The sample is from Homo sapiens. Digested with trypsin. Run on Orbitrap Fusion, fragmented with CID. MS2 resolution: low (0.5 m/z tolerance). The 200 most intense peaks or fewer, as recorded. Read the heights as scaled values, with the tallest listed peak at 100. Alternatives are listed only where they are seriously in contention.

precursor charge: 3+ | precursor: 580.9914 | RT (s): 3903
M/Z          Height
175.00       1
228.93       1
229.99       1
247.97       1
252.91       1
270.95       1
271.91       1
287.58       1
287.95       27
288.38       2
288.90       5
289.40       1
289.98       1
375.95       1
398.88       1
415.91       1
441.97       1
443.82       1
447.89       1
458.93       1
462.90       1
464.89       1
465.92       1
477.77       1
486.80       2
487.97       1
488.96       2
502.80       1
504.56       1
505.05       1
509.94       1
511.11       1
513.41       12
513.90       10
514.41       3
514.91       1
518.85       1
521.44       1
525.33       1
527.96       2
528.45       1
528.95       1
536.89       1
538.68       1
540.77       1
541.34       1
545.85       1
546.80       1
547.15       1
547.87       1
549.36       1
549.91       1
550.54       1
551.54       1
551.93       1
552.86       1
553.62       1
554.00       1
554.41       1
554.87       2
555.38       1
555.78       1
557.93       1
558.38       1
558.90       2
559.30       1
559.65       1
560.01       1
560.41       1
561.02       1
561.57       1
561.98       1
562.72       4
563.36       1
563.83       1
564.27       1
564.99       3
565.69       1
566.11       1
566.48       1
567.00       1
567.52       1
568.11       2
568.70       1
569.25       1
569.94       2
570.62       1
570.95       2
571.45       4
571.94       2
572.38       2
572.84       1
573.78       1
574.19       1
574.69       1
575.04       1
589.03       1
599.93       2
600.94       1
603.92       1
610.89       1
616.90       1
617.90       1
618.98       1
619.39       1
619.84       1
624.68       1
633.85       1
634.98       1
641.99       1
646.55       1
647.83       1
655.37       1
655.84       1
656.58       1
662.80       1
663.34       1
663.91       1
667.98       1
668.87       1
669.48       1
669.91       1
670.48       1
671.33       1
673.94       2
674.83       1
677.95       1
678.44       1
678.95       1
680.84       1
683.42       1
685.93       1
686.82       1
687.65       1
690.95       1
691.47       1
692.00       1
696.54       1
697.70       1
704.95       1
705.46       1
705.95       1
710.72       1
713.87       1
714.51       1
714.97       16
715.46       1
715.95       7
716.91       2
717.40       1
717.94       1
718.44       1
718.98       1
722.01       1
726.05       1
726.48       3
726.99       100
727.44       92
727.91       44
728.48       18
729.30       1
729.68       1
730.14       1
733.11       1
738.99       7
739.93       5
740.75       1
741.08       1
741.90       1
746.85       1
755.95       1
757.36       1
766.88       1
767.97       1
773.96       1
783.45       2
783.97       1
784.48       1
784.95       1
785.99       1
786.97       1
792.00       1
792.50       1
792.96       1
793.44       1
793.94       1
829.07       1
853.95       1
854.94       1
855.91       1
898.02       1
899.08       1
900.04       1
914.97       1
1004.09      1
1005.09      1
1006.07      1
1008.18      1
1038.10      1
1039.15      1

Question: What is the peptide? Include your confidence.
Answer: (+229.16)-GEALDALRPWDLR
Confidence: probable
Other possibilities: none close

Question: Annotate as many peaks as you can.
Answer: 287.95 [y2] | 513.41 [y8++] | 527.96 [b8++] | 571.45 [y9++] | 714.97 [b5] | 726.99 [b11++]

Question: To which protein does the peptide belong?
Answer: Chondroadherin-like protein (CHADL, Q6NUI6), residues 344 to 356.

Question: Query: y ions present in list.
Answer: y2, y8 and y9.

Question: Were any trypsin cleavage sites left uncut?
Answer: No site was missed.